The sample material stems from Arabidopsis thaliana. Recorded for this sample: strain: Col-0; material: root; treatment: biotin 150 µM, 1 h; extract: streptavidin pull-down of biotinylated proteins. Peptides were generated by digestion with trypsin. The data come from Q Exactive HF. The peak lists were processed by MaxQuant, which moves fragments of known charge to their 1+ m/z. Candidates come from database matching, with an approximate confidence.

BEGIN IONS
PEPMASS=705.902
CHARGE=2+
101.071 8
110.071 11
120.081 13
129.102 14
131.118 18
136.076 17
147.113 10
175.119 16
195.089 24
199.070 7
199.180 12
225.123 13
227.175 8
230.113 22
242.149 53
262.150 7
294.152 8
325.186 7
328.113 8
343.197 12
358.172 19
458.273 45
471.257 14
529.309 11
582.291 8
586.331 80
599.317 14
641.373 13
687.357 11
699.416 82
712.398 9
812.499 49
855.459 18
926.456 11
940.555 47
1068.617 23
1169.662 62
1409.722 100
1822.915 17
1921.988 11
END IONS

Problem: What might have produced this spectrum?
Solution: LQTQQILGAPVSR, confident

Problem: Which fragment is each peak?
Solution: 175.119: y1; 262.150: y2; 458.273: y4; 529.309: y5; 586.331: y6; 699.416: y7; 812.499: y8; 940.555: y9; 1068.617: y10; 1169.662: y11; 242.149: b2; 343.197: b3; 471.257: b4; 599.317: b5; 712.398: b6; 225.123: b2-NH3; 325.186: b3-H2O; 582.291: b5-NH3; 199.180: internal IL-CO; 227.175: internal IL; 230.113: internal QT; 358.172: internal QTQ; 101.071: immonium Q

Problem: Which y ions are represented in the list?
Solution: y1, y2, y4, y5, y6, y7, y8, y9, y10 and y11.

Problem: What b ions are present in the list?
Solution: b2, b3, b4, b5 and b6.

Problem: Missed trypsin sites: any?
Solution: Zero.

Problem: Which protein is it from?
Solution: Trafficking protein particle complex subunit 13 (AN1_LOCUS11328, A0A654F2Y3), residues 342 to 354 (not unique: other genes encoding it, 3).